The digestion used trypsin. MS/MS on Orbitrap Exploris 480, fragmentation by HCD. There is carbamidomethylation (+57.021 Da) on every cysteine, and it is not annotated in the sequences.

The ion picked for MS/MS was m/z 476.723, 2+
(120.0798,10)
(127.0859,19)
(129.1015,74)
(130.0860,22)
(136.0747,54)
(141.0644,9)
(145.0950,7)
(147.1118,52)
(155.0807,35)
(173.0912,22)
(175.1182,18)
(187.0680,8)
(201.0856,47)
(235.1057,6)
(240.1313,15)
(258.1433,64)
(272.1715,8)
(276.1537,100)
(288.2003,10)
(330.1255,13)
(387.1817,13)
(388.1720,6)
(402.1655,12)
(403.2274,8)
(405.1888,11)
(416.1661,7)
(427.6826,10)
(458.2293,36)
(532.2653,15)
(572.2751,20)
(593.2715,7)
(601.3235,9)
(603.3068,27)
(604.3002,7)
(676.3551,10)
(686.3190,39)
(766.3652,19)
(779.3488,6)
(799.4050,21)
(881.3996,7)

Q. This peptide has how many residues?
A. 8 residues.

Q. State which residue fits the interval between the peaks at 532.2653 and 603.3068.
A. Delta = 71.0415; match: alanine (A) (residue mass 71.0371).

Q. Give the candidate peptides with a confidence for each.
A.
- ADYAEVER (confidence 99%)

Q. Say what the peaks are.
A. 136.0747 -> immonium Y, 603.3068 -> y5, 766.3652 -> y6, 175.1182 -> y1, 532.2653 -> y4, 187.0680 -> b2, 403.2274 -> y3, 881.3996 -> y7